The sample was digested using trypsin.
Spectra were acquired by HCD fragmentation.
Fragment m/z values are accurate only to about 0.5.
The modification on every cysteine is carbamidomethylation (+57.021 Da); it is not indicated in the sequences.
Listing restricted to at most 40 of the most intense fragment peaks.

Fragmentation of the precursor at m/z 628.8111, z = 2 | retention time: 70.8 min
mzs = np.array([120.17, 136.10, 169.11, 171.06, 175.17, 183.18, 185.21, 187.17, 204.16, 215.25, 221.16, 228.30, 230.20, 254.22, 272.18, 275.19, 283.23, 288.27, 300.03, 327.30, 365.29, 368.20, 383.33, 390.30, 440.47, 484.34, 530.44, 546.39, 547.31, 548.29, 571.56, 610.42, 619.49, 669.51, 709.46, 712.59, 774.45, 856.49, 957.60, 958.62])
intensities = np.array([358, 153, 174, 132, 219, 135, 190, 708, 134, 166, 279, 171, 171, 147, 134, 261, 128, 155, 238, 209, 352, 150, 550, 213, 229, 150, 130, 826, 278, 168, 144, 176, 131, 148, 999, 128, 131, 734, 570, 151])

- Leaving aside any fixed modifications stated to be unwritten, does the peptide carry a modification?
  No modifications to list.

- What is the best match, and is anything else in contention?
  EGLTFYGVDAGK
Conf.: firm, 99%

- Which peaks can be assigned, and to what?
  y7 (709.46), y6 (546.39), y8 (856.49), b2 (187.17), y9 (957.60), b4-H2O (383.33), Imm-F (120.17), y6 isotope (547.31), y3 (275.19), y4 (390.30), b2-H2O (169.11), Imm-Y (136.10), y9 isotope (958.62), a3 (272.18), y2 (204.16), b5-H2O (530.44), b3-NH3 (283.23)